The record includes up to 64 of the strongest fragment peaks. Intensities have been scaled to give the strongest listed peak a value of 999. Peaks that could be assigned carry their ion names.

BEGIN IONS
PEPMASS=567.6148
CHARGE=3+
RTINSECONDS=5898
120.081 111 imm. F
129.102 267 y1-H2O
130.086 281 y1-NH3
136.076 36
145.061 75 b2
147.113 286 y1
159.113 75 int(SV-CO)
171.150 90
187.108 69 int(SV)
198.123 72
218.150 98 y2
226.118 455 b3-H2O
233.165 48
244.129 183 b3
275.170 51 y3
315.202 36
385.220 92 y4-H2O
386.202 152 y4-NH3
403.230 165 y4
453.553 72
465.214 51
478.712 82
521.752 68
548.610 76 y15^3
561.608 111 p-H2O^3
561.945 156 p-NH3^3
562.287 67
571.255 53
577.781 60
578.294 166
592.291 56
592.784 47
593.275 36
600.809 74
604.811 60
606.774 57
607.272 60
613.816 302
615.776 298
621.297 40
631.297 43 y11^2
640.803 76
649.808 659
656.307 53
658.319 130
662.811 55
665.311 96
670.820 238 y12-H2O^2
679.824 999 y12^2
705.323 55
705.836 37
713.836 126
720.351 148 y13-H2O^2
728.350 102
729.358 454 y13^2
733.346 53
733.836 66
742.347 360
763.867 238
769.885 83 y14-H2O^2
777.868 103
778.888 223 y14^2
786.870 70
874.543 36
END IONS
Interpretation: GSVVPFFQGLIDQGAK + a calcium ion in place of two protons (+37.947 Da) (site open) (0.90)
Taxon: Paracoccus denitrificans

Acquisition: The analysed material came from Paracoccus denitrificans SD1. Conditions of this sample: material: cells. Digestion of the proteins employed trypsin. MS2 spectra: HCD, acquired on Orbitrap Exploris 480.